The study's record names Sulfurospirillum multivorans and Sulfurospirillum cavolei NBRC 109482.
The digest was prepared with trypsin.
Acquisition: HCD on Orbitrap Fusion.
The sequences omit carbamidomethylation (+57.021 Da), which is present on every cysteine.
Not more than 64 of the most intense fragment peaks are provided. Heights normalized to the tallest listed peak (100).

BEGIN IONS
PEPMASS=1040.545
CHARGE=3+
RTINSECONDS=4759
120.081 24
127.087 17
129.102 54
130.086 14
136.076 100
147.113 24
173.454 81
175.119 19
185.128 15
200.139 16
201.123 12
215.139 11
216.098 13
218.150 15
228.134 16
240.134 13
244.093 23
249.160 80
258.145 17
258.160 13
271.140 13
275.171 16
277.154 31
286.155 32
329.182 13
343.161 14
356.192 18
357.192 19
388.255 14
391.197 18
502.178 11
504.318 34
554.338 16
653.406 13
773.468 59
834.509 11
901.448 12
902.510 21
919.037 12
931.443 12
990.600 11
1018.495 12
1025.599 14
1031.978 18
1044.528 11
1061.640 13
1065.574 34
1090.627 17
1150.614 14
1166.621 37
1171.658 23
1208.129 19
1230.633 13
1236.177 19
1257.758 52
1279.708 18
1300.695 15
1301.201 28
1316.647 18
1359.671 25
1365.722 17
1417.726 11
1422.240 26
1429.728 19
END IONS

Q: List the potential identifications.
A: YLNEEEYETLYLSSKPVAGVGLYLIQK
ID confidence: 0.99

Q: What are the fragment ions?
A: 136.08 is imm. Y, 249.16 is a2, 129.10 is y1-H2O, 1257.76 is y12, 277.15 is b2, 1301.20 is y23²⁺ iso1, 1422.24 is y25²⁺, 147.11 is y1, 1171.66 is y21²⁺, 1236.18 is y22²⁺, 391.20 is b3, 258.15 is y2-NH3, 275.17 is y2, 228.13 is int VAG, 1300.70 is y23²⁺, 1025.60 is y19²⁺, 130.09 is y1-NH3, 388.26 is y3, 1061.64 is y10, 502.18 is int NEEE, 990.60 is y9, 834.51 is y7

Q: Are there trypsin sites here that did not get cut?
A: No site was missed.

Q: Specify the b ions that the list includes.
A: b2 and b3.